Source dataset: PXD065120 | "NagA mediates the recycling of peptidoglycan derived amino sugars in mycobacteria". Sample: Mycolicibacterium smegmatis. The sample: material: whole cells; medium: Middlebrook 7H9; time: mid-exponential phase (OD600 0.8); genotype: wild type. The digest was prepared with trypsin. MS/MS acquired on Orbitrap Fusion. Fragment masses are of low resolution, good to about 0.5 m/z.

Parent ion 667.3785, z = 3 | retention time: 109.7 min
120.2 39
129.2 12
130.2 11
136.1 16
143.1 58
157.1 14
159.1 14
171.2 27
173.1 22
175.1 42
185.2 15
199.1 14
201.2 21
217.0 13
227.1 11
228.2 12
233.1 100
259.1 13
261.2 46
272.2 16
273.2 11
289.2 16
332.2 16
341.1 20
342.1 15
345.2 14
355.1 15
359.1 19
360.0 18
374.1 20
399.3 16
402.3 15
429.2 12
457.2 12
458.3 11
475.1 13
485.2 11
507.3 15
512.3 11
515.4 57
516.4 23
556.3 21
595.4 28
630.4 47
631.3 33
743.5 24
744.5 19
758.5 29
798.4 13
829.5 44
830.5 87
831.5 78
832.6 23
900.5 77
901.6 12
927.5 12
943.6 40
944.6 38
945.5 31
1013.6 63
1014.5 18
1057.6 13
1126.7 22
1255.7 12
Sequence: AVGTNLLQM[+15.9949]ILSIDLLNR
Estimated confidence: firm, 99%
Modified residues: oxidation on M9 | Formula: C87H154N24O27S | Theoretical neutral mass: 1999.1136 Da | Error: +0.0 ppm | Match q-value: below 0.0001 | From protein: Acyl-AMP synthetase (MSMEI_3384, I7G1Y7)
Annotation: {"143.1": "a2", "157.1": "y1-H2O", "171.2": "b2", "175.1": "y1", "228.2": "b3", "272.2": "y2-NH3", "289.2": "y2", "402.3": "y3", "515.4": "y4", "516.4": "y4 M+1", "556.3": "b6", "630.4": "y5", "743.5": "y6 or b14^2+", "830.5": "y7", "927.5": "b9-NH3", "943.6": "y8", "1057.6": "b10"}